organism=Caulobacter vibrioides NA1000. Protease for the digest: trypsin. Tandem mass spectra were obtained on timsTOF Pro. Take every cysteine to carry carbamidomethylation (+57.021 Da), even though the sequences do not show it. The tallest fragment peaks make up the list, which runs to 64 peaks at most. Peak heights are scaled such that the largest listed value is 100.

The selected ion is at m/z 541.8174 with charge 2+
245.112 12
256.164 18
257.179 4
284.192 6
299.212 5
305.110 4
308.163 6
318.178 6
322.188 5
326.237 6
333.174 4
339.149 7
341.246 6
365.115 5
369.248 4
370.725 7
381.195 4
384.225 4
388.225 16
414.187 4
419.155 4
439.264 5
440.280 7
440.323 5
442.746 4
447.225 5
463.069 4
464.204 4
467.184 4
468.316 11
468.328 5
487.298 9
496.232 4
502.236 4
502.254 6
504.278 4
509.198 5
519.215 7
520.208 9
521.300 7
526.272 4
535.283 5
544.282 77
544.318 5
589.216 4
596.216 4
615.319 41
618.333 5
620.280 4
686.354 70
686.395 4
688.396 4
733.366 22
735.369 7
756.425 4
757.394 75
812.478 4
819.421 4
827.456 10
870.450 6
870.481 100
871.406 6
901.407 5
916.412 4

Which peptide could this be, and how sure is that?
LVLAAAPSQGR
Match probability: 99%

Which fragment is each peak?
{"int LAA": 256.164, "y6 2+": 308.163, "a5": 440.323, "y4": 447.225, "b5": 468.316, "y5-H2O": 526.272, "y5": 544.282, "y6": 615.319, "y7": 686.354, "y8": 757.394, "y9": 870.481}

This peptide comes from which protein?
Probable branched-chain-amino-acid aminotransferase (CCNA_03047, A0A0H3CDT0), residues 60 to 70.

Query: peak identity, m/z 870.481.
The annotation at m/z 870.481 is y9, which stands for the last 9 residues (LAAAPSQGR), charge 1+.